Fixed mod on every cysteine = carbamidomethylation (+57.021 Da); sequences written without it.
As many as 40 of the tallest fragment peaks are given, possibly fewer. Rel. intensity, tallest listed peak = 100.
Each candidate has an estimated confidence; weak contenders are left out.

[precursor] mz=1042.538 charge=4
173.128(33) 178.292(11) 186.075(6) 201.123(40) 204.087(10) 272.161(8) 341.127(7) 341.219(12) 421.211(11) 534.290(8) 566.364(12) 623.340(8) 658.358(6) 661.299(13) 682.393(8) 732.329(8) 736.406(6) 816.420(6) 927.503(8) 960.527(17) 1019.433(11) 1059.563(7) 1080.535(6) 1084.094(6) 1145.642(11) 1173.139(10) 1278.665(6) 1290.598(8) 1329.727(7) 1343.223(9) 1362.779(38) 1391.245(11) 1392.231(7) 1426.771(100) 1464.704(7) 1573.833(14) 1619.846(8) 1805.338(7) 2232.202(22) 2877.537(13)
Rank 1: TVAPSTCSKPTCPPPELLGGPSVFIFPPK[Formyl]PKDTLM[Oxidation]ISR - 30%; TVAPSTCSKPTCPPPELLGGPSVFIFPPKPK[Formyl]DTLM[Oxidation]ISR - 10%; something unlisted - 60%
Identified fragments (top candidate):
173.128(33) [a2] 178.292(11) [none] 186.075(6) [none] 201.123(40) [b2] 204.087(10) [none] 272.161(8) [b3] 341.127(7) [none] 341.219(12) [int(LLGG)] 421.211(11) [int(PPPE)] 534.290(8) [int(PPPEL)] 566.364(12) [none] 623.340(8) [none] 658.358(6) [none] 661.299(13) [int(PSTCSK)] 682.393(8) [none] 732.329(8) [none] 736.406(6) [y6] 816.420(6) [none] 927.503(8) [y25^3] 960.527(17) [none] 1019.433(11) [none] 1059.563(7) [y9-17] 1080.535(6) [none] 1084.094(6) [none] 1145.642(11) [none] 1173.139(10) [none] 1278.665(6) [none] 1290.598(8) [b12] 1329.727(7) [y11] 1343.223(9) [none] 1362.779(38) [y12-64] 1391.245(11) [none] 1392.231(7) [none] 1426.771(100) [y12] 1464.704(7) [none] 1573.833(14) [y13] 1619.846(8) [none] 1805.338(7) [none] 2232.202(22) [none] 2877.537(13) [y26]

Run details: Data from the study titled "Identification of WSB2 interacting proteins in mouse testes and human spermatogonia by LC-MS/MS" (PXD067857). Species in the dataset: Homo sapiens and Mus musculus. Conditions of this sample: material: spermatogonia cell line lysate; treatment: anti-WSB2 pull-down. For digestion, trypsin was used. The instrument used was Orbitrap Fusion Lumos. The peak lists were processed by MaxQuant, which moves fragments of known charge to their 1+ m/z.